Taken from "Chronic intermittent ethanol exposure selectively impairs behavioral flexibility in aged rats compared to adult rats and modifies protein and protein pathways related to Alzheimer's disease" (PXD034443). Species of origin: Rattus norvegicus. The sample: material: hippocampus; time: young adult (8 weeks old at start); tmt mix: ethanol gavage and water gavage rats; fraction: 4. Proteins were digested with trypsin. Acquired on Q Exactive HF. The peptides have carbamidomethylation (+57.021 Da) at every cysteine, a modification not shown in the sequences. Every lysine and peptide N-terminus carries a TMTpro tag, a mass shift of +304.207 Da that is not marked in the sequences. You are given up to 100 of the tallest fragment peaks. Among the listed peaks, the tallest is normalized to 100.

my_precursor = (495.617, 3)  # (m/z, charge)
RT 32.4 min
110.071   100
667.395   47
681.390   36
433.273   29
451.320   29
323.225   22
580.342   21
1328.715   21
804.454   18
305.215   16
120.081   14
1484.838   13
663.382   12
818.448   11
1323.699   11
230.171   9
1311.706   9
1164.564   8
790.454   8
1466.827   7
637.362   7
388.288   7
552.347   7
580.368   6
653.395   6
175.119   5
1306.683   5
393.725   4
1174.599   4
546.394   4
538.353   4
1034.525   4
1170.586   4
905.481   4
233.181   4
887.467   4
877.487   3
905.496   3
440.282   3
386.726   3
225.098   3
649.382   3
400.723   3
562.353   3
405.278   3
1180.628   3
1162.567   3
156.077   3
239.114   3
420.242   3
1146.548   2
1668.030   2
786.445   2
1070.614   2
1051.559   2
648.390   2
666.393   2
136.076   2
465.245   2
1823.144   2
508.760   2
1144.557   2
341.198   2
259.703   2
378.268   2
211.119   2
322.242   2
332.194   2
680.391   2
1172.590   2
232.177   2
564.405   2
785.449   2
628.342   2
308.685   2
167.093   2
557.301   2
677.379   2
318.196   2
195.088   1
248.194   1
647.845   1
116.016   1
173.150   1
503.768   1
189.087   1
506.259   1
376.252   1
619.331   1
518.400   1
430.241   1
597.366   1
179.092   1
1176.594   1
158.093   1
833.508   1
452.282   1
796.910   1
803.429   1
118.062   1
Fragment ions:
m/z 451.320: y1
m/z 580.368: y2
m/z 667.395: y3
m/z 804.454: y4
m/z 905.496: y5
m/z 433.273: b1
m/z 580.342: b2
m/z 681.390: b3
m/z 818.448: b4
m/z 905.481: b5
m/z 1034.525: b6
m/z 562.353: y2-H2O
m/z 649.382: y3-H2O
m/z 786.445: y4-H2O
m/z 393.725: y4-H2O^2+
m/z 663.382: b3-H2O
m/z 400.723: b4-H2O^2+
m/z 887.467: b5-H2O
m/z 508.760: b6-H2O^2+
m/z 405.278: a1
m/z 552.347: a2
m/z 653.395: a3
m/z 790.454: a4
m/z 877.487: a5
m/z 1484.838: precursor
m/z 211.119: int. TH-CO
m/z 225.098: int. HS
m/z 239.114: int. TH
m/z 110.071: immonium H
m/z 120.081: immonium F
m/z 305.215: cleaved tag
Plausible peptides:
1. QFTHSEK: near certain
Elemental formula: C54[13C]14H107N13[15N]4O19; Bond coverage: 6 of 6; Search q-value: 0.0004; Protein match: Sestrin 3 (Sesn3, A0ABK0LZQ4); Position in protein: 495-501; Species: Rattus norvegicus; Observed mass: 1483.829 Da; Stretches of unproven order: none